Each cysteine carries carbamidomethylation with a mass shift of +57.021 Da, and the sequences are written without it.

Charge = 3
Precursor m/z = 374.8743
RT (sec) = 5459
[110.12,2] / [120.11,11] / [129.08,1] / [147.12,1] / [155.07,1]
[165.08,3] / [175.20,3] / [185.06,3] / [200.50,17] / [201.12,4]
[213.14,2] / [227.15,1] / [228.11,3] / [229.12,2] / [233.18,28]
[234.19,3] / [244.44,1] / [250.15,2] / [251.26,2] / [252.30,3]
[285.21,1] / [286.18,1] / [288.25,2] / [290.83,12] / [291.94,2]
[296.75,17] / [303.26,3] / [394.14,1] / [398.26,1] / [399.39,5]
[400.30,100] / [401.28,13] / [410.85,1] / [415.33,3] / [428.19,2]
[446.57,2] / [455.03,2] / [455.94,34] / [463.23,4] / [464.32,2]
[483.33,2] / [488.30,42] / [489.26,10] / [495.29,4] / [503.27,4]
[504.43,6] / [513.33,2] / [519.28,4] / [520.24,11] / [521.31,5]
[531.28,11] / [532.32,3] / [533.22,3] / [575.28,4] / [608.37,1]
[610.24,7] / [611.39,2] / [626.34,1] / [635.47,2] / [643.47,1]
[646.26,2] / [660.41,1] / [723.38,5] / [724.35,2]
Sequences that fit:
1) DPLHFLPQR 99%
Modified residues: none
Calculated mass: 1121.5982 Da
Error: +2.6 ppm
Share of listed intensity explained: 53%
Bonds covered: 8 of 8
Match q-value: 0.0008
Source protein: Enterochelin esterase (B9G79_10780, A0A1Z3N965)
Location: 264-272
Protein's organism: Bdellovibrio bacteriovorus
Precursor neutral mass: 1121.601 Da
Order not fixed by the main ion series: none
Peak labels: F immonium (120.11) | y1 (175.20) | a2 (185.06) | y3 2+ (200.50) | b2 (213.14) | b5-H2O 2+ (296.75) | y2 (303.26) | y6 2+ (399.39) | y3 (400.30) | y3 iso1 (401.28) | y7 2+ (455.94) | b4 (463.23) | y8 2+ (504.43) | b5 (610.24) | b5 iso1 (611.39) | b6 (723.38) | b6 iso1 (724.35)

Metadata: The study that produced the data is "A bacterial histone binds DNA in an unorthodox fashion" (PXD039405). Sample details: organism: Bdellovibrio bacteriovorus; material: cells; extract: sucrose gradient top fraction (soluble cytosolic proteins); method: LTQ Orbitrap Velos, CID, 120 min stepped gradient. Proteins were proteolysed with trypsin. The method of fragmentation was CID. Fragment tolerance: 0.5 m/z.